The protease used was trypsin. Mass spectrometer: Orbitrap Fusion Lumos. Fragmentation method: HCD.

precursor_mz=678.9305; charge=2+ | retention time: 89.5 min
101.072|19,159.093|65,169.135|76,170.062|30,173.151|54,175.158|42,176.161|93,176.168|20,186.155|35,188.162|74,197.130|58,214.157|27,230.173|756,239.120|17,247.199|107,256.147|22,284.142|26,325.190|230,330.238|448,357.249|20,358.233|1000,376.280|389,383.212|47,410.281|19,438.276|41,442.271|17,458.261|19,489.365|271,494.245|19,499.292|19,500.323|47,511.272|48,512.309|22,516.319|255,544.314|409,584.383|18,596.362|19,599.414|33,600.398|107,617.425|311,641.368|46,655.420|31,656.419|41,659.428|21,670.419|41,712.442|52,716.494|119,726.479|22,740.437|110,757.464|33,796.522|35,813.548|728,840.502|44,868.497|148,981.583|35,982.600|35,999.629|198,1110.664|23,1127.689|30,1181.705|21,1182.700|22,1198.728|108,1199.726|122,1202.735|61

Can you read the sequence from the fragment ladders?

The precursor sits at m/z 678.9305 with charge 2+, so the neutral mass is 1355.846 Da.

For the y series, read from the C-terminus and start from water plus a proton (19.018):
y1 376.280: +357.262 = K(+229.16)
y2 489.365: +113.085 = L/I
y3 617.425: +128.060 = Q
y4 716.494: +99.069 = V
y5 813.548: +97.054 = P
y6 999.629: +186.081 = W
How far from the last y ion to MH+? 357.22 = Q with the terminal +229.16

Series: b; read from: N-terminus; start: a proton (1.007):
b1 358.233: +357.226 = Q with the terminal +229.16
b2 544.314: +186.081 = W
b3 641.368: +97.054 = P
b4 740.437: +99.069 = V
b5 868.497: +128.060 = Q
b6 981.583: +113.086 = L/I
Whole peptide (MH+, less water) minus the last b ion: 357.26 = K(+229.16)

Match = [TMT6plex]-QWPVQIK[TMT6plex], mass (calc.) = 1355.833 Da. Note that the steps do not separate L from I.

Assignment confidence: 0.99
Annotation:
ion	m/z
Imm-Q	101.072
Imm-W	159.093
int(PV-CO)	169.135
int(PV)	197.130
cleaved tag	230.173
int(WP-CO)	256.147
int(WP)	284.142
int(PVQ)	325.190
a1	330.238
b1	358.233
y1	376.280
int(WPV)	383.212
int(PVQI)	438.276
y2	489.365
y6++	500.323
int(WPVQ)	511.272
a2	516.319
b2	544.314
y3-H2O	599.414
y3-NH3	600.398
y3	617.425
b3	641.368
precursor-NH3++	670.419
a4	712.442
y4	716.494
b4	740.437
y5-NH3	796.522
y5	813.548
a5	840.502
b5	868.497
b6	981.583
y6-NH3	982.600
y6	999.629